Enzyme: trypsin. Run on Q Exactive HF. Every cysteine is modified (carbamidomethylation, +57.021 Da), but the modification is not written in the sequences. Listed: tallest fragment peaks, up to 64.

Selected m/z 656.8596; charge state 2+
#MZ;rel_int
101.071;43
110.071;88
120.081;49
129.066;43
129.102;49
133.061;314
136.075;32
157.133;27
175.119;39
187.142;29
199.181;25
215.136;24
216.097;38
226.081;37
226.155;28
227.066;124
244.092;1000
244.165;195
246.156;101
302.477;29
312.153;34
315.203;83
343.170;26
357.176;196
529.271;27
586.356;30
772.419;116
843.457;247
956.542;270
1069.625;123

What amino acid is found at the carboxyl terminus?
Lysine [K].

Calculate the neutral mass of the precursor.
A neutral mass of 1311.705 Da follows from (m/z − 1.00728) × 2.

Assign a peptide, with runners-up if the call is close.
DQILADAGLTAPK, probability 99%

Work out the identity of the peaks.
  244.09 b2
  956.54 y10
  843.46 y9
  357.18 b3
  244.17 y2
  227.07 b2-NH3
  1069.63 y11
  772.42 y8
  315.20 y3
  129.10 y1-H2O
  101.07 Q immonium
  129.07 int(AG)
  216.10 a2
  226.08 b2-H2O
  586.36 y6
  226.16 y2-H2O

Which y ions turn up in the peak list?
y2, y3, y6, y8, y9, y10 and y11.

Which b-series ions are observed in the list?
b2 and b3.

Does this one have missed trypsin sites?
Missed sites: 0.